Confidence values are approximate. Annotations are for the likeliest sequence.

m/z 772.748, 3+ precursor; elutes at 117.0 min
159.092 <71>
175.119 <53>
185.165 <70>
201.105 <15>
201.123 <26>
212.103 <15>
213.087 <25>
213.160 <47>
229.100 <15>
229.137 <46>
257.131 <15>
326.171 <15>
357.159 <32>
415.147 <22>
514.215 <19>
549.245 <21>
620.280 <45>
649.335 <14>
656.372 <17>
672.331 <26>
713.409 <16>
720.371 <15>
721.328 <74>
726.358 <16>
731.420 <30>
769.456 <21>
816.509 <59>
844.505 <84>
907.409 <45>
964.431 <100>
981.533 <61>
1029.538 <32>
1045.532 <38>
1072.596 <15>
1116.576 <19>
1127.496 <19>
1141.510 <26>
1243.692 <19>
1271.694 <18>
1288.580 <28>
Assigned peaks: y1 +R 175.12; y5 649.34; y6 +A 720.37; y9 +PDL 1045.53; y10 +A 1116.58; b7 731.42; b8 +L 844.51; b10 +PM 1072.60; b12 +QA 1271.69; y6-64 656.37; y7-64 769.46; y9-64 981.53; b7-18 713.41; a8 816.51; a12 1243.69; int(PDL) 326.17; int(PMQ) 357.16
ID: RFVGLGTLPMQAPDLAVVEM[Oxidation]R - very likely
Modifications: oxidation on M20 | Formula: C102H170N28O29S2 | Theoretical neutral mass: 2315.2130 Da | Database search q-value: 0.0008 | From protein: 2-amino-3-carboxymuconate-6-semialdehyde decarboxylase (acmsd, A0A8C4F9M6) | Organism: Dicentrarchus labrax

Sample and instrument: Organism(s): Dicentrarchus labrax. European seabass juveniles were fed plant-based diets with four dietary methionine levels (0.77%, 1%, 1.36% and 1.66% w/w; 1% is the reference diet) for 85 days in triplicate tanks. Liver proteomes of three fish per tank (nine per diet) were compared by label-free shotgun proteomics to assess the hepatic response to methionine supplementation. Experimental condition: material: liver; time: 85 days of feeding. Protease: trypsin. Instrument for these spectra: Q Exactive.